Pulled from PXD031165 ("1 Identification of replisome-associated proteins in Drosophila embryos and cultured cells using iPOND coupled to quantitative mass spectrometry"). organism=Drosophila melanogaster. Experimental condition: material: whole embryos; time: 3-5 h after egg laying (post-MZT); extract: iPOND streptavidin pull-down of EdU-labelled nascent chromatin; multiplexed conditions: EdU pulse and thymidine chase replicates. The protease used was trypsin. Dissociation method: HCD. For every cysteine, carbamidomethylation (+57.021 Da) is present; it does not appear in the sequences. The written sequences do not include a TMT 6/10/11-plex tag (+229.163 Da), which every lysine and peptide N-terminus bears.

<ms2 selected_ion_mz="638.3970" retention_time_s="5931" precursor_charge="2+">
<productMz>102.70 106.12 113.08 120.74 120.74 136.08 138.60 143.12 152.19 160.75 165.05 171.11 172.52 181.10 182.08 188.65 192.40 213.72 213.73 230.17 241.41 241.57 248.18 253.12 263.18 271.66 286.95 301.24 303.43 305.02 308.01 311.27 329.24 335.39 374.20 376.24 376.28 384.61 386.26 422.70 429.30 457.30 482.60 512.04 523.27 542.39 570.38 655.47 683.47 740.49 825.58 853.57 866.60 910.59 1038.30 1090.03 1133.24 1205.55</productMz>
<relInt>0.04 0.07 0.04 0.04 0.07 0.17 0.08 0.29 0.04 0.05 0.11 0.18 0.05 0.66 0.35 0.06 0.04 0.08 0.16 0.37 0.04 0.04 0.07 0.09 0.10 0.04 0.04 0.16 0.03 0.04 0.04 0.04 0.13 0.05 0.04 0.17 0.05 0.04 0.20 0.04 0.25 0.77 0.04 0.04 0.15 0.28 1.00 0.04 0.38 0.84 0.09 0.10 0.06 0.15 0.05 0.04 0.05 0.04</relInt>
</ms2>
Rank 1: VGAILGLGIAY 99%
Chemical formula: C58[13C]4H103N12[15N]O15
Intensity explained: 67%
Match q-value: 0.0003
Protein: 26S proteasome non-ATPase regulatory subunit 2 (Rpn1, Q9VW54)
Precursor neutral mass: 1274.779 Da
Order not fixed by the main ion series: none
Labelled peaks: 136.08 Y immonium; 143.12 internal LG-28; 171.11 internal LG; 182.08 y1; 230.17 cleaved tag; 253.12 y2; 301.24 a1; 329.24 b1; 386.26 b2; 429.30 a3; 457.30 b3; 542.39 a4; 570.38 b4; 655.47 a5; 683.47 b5; 740.49 b6; 825.58 a7; 853.57 b7; 910.59 b8